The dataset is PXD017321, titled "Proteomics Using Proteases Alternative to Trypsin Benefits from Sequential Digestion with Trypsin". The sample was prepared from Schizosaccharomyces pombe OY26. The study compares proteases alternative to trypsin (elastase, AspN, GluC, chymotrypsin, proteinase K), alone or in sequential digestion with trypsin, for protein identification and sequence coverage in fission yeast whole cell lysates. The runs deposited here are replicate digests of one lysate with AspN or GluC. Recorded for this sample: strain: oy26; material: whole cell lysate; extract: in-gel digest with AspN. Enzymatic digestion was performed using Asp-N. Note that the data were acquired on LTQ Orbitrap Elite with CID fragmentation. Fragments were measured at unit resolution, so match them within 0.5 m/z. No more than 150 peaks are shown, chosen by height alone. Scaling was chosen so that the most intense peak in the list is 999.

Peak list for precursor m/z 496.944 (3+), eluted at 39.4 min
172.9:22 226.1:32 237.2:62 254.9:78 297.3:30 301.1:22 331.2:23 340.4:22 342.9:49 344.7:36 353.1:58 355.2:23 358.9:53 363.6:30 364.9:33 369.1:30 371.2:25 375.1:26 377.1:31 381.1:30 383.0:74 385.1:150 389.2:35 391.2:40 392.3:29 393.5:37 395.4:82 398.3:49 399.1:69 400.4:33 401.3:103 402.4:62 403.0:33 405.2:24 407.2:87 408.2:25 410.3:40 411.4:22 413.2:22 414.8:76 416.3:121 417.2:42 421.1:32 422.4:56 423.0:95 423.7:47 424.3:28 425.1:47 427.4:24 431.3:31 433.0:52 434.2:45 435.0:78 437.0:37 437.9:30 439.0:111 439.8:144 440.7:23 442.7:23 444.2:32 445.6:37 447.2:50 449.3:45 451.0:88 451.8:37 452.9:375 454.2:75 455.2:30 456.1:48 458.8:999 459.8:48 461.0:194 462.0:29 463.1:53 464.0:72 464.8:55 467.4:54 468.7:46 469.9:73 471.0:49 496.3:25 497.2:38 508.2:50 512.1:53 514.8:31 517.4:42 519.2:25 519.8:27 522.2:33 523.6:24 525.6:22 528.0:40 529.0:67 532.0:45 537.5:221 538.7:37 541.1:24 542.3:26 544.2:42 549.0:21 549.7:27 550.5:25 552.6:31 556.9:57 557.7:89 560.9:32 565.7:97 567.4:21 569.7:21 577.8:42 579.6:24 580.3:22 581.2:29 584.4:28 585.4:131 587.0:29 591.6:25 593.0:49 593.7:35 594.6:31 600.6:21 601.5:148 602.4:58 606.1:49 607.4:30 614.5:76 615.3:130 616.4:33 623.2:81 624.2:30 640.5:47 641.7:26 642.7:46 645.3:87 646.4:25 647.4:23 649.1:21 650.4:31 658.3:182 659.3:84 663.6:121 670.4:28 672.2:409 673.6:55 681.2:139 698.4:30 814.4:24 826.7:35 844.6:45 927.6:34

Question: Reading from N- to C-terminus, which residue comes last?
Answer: K, lysine.

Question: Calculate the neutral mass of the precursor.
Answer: 1487.810 Da, calculated as (m/z − 1.00728) × 3.

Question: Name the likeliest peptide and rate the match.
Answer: DGDKTKWGGKGVLK (99%)

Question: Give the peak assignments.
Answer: 458.8 [y13+++], 672.2 [b13++], 537.5 [y10++ or b10++], 658.3 [y7+], 601.5 [y6+ or y11++], 439.8 [y12+++], 615.3 [b12++], 401.3 [y11+++], 565.7 [b11++], 423.0 [y8++], 645.3 [b6+], 407.2 [b7-H2O++], 659.3 [y7+ isotope], 646.4 [b6+ isotope]